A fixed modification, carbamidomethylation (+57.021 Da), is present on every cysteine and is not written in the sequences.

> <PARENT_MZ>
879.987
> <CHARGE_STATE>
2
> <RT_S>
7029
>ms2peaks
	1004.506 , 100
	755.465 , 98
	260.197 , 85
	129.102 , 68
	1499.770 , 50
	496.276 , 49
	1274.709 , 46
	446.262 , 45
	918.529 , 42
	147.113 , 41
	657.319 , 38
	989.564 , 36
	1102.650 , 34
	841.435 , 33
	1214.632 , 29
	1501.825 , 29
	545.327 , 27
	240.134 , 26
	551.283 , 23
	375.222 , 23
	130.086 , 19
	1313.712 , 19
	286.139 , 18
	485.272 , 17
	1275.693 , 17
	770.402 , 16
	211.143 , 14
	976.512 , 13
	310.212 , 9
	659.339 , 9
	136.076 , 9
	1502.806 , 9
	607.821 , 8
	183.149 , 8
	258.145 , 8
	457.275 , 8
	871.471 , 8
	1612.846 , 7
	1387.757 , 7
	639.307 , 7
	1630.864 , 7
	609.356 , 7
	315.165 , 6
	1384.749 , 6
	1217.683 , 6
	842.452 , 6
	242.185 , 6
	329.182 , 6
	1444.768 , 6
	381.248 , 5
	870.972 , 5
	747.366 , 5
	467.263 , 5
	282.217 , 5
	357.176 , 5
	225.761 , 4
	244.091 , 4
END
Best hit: KEGGLGDLAYPLVADLK - 99%
Mods: none
Calculated mass: 1757.9564 Da
Intensity explained: 94%
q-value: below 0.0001
Annotation:
m/z 129.102: y1-18
m/z 130.086: y1-17
m/z 136.076: immonium Y
m/z 147.113: y1
m/z 183.149: int. PL-28
m/z 211.143: int. PL
m/z 240.134: b2-18
m/z 242.185: y2-18
m/z 244.091: int. EGG
m/z 258.145: b2
m/z 260.197: y2
m/z 286.139: int. LGD
m/z 310.212: int. PLV
m/z 315.165: b3
m/z 357.176: int. EGGL
m/z 375.222: y3
m/z 381.248: int. PLVA
m/z 446.262: y4
m/z 457.275: a5
m/z 467.263: b5-18
m/z 485.272: b5
m/z 496.276: int. PLVAD
m/z 545.327: y5
m/z 551.283: b11(2+)
m/z 607.821: b12(2+)
m/z 609.356: int. PLVADL
m/z 639.307: b7-18
m/z 657.319: b7
m/z 755.465: y7
m/z 770.402: b8
m/z 841.435: b9
m/z 870.972: precursor-18(2+)
m/z 871.471: precursor-17(2+)
m/z 918.529: y8
m/z 976.512: a10
m/z 989.564: y9
m/z 1004.506: b10
m/z 1102.650: y10
m/z 1214.632: b12
m/z 1217.683: y11
m/z 1274.709: y12
m/z 1313.712: b13
m/z 1384.749: b14
m/z 1499.770: b15
m/z 1501.825: y15
m/z 1612.846: b16
m/z 1630.864: y16

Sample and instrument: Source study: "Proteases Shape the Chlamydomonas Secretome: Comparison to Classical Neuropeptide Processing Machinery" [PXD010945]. Sample species: Chlamydomonas reinhardtii. Digestion: trypsin. Instrument for these spectra: Orbitrap Fusion.